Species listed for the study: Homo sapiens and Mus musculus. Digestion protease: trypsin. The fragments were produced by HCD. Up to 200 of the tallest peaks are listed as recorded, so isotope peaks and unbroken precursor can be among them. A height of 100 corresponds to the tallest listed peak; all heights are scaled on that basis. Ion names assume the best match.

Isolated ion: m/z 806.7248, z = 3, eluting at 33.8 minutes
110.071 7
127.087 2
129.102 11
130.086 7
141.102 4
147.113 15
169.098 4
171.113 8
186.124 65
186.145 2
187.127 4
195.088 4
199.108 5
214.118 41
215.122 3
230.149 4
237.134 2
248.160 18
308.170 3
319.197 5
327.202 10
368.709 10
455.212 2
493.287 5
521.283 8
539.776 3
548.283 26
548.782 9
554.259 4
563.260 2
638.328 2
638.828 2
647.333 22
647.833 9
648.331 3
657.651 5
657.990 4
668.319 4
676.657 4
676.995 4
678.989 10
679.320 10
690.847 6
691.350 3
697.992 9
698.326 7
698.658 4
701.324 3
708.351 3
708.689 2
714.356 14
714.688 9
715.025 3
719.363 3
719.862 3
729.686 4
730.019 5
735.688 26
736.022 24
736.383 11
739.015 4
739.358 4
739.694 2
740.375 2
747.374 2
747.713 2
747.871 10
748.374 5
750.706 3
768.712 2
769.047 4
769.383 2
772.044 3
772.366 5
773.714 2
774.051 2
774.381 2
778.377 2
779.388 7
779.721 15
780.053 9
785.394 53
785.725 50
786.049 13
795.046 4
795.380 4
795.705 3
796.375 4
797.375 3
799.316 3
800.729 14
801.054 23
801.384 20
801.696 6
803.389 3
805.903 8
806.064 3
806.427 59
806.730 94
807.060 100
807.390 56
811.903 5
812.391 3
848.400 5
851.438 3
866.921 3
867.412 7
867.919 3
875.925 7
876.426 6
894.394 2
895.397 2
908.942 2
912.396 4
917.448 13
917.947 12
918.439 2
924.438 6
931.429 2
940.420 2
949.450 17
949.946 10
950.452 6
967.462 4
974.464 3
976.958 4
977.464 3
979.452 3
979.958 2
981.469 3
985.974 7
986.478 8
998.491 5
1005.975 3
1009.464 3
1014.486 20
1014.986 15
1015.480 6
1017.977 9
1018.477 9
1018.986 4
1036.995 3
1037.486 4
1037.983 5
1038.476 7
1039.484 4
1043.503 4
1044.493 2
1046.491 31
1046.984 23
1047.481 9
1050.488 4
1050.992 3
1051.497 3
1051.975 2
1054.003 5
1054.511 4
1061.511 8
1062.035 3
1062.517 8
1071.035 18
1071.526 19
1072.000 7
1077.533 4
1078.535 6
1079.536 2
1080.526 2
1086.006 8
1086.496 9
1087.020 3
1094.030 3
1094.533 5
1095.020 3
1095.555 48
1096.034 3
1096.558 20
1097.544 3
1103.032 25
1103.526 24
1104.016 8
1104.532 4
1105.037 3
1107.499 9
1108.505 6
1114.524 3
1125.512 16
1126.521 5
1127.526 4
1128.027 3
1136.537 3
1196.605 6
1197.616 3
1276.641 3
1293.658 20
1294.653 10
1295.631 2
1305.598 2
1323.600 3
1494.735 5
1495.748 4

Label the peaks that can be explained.
807.060 (precursor+++ iso1) | 806.730 (precursor+++) | 186.124 (a(2)) | 807.390 (precursor+++ iso2) | 785.394 (precursor-CH4SO+++) | 785.725 (precursor-CH4SO+++ iso1) | 1095.555 (y(9)) | 214.118 (b(2)) | 1046.491 (y(19)++) | 548.283 (y(9)++) | 735.688 (y(20)+++) | 1103.032 (y(20)++) | 736.022 (y(20)+++ iso1) | 1103.526 (y(20)++ iso1) | 1046.984 (y(19)++ iso1) | 801.054 (precursor-NH3+++) | 647.333 (y(11)++) | 801.384 (precursor-NH3+++ iso1) | 1293.658 (y(11)) | 1096.558 (y(9) iso1) | 1014.486 (y(19)-CH4SO++) | 1071.035 (y(20)-CH4SO++) | 248.160 (y(2)) | 949.450 (y(17)++) | 1125.512 (b(11)) | 147.113 (y(1)) | 1014.986 (y(19)-CH4SO++ iso1) | 800.729 (precursor-H2O+++) | 714.356 (int. PTPFDR) | 917.448 (y(17)-CH4SO++) | 917.947 (y(17)-CH4SO++ iso1) | 129.102 (y(1)-H2O) | 327.202 (b(3)) | 1294.653 (y(11) iso1) | 747.871 (y(14)++) | 949.946 (y(17)++ iso1) | 368.709 (y(6)++) | 548.782 (y(9)++ iso1) | 1107.499 (b(11)-H2O) | 1017.977 (y(18)++) | 1018.477 (y(18)++ iso1) | 647.833 (y(11)++ iso1) | 1047.481 (y(19)++ iso2) | 697.992 (y(19)+++) | 986.478 (y(18)-CH4SO++ iso1) | 171.113 (int. LG) | 521.283 (b(5)) | 1086.006 (b(20)++) | 1062.517 (b(11)-CH4SO iso1) | 1061.511 (b(11)-CH4SO) | 698.326 (y(19)+++ iso1) | 130.086 (y(1)-NH3) | 867.412 (y(16)-NH3++) | 875.925 (y(16)++) | 110.071 (Imm-H) | 985.974 (y(18)-CH4SO++) | 1038.476 (y(19)-NH3++ iso1) | 690.847 (y(12)++) | 1078.535 (y(9)-NH3) | 924.438 (b(8)) | 1108.505 (b(11)-H2O iso1) | 950.452 (y(17)++ iso2) | 1196.605 (y(10)) | 876.426 (y(16)++ iso1) | 1015.480 (y(19)-CH4SO++ iso2) | 1494.735 (y(14)) | 1037.983 (y(19)-NH3++) | 199.108 (int. PT) | 493.287 (a(5)) | 811.903 (y(15)++) | 319.197 (y(3)) | 748.374 (y(14)++ iso1) | 1126.521 (b(11) iso1) | 1094.533 (y(20)-H2O++ iso1) | 976.958 (b(18)++) | 668.319 (b(6)) | 1127.526 (b(11) iso2) | 187.127 (a(2) iso1) | 1050.488 (b(19)++) | 1495.748 (y(14) iso1) | 230.149 (y(2)-H2O) | 1018.986 (y(18)++ iso2) | 195.088 (int. GH) | 554.259 (b(11)-H2O++) | 698.658 (y(19)+++ iso2) | 769.047 (y(21)+++ iso1) | 539.776 (y(9)-NH3++) | 1136.537 (b(21)++) | 719.363 (y(13)++) | 1197.616 (y(10) iso1) | 803.389 (y(15)-NH3++) | 691.350 (y(12)++ iso1) | 215.122 (b(2) iso1) | 851.438 (y(7)) | 1009.464 (y(18)-NH3++) | 977.464 (b(18)++ iso1) | 981.469 (b(9)) | 1323.600 (b(13)) | 1094.030 (y(20)-H2O++) | 1050.992 (b(19)++ iso1) | 719.862 (y(13)++ iso1) | 1276.641 (y(11)-NH3) | 308.170 (int. LGH) | 866.921 (y(16)-H2O++) | 867.919 (y(16)-NH3++ iso1) | 648.331 (y(11)++ iso2) | 1051.497 (b(19)++ iso2) | 768.712 (y(21)+++) | 638.828 (y(11)-NH3++) | 563.260 (b(11)++) | 1305.598 (b(13)-H2O) | 769.383 (y(21)+++ iso2) | 638.328 (y(11)-H2O++) | 1079.536 (y(9)-NH3 iso1)

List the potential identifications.
1. NVLGHM[+15.9949]QQGGSPTPFDRNFATK, probability 0.99